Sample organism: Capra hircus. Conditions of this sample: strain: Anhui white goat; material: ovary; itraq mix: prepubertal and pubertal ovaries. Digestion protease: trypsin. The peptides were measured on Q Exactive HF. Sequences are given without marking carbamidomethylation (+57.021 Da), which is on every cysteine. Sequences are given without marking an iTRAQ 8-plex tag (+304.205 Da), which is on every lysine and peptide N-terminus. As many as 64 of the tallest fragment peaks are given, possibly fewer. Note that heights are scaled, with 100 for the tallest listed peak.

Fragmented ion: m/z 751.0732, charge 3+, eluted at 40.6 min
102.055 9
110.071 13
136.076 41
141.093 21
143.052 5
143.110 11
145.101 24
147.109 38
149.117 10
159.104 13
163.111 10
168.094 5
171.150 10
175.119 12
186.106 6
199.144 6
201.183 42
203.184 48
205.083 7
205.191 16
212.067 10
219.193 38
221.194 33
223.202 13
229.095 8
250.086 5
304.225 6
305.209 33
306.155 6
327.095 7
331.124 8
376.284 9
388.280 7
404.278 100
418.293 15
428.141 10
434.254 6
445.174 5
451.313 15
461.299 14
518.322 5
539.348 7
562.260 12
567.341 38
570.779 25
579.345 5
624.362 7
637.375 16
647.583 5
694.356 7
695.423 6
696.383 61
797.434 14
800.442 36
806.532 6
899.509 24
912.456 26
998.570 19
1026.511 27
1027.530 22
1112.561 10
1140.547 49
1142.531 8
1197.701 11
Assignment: VYETDNNIVVYKGE, almost certain
Calculated monoisotopic mass: 2250.1993 Da
Precursor error: -0.7 ppm
Bonds covered: 12 of 13
Measured neutral mass: 2250.198 Da
Residues whose order the peaks leave open: G13-E14
Identified fragments:
b1	404.278
b3	696.383
b7	1140.547
imm Y	136.076
b2	567.341
y4	800.442
cleaved tag	305.209
b6	1026.511
b5	912.456
y5	899.509
y6	998.570
y3	637.375
b4	797.434
internal VV-CO	171.150
imm E	102.055
a1	376.284
internal TDN	331.124
y2	205.083
a2	539.348
internal VV	199.144